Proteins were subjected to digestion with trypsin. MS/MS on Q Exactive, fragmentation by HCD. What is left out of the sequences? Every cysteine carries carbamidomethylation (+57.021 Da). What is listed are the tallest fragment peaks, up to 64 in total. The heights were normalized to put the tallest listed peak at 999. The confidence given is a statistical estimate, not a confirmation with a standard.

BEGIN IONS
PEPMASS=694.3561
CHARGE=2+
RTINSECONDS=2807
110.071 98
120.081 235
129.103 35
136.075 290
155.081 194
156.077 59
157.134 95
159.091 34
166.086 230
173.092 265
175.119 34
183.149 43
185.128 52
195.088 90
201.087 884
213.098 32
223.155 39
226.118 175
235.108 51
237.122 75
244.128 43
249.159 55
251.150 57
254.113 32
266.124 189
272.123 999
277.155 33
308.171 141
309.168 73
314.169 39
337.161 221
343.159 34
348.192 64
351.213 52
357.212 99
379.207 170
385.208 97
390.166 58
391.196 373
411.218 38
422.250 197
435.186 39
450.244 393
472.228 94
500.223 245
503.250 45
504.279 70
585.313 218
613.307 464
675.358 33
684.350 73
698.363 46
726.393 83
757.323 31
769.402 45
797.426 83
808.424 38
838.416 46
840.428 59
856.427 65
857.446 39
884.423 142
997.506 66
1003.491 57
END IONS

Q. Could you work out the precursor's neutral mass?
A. The m/z less the proton mass (1.00728), all multiplied by 2, is 1386.698 Da.

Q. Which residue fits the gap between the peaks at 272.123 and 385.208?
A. Delta = 113.085; match: leucine or isoleucine (L/I) (residue mass 113.084).

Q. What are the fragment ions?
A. immonium H (110.071), immonium F (120.081), immonium Y (136.075), int. PG (155.081), int. AL-CO (157.134), y1 (166.086), a2 (173.092), int. AL (185.128), int. GH (195.088), b2 (201.087), int. HI-CO (223.155), int. PGA (226.118), int. YA (235.108), y2 (237.122), a3 (244.128), int. LY-CO (249.159), int. HI (251.150), b3-H2O (254.113), int. AGH (266.124), b3 (272.123), int. LY (277.155), int. GHI (308.171), int. EAL (314.169), int. AAGH (337.161), int. ALY (348.192), a4 (357.212), int. AGHI (379.207), b4 (385.208), y4 (391.196), y5 (504.279), y7 (698.363), y8 (769.402), y9 (840.428), a9 (856.427), b9 (884.423), b10 (997.506), y10 (1003.491)

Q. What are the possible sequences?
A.
#1 AEALYAAGHIPGAF, very high, 99%

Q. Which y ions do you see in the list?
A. y1, y2, y4, y5, y7, y8, y9 and y10.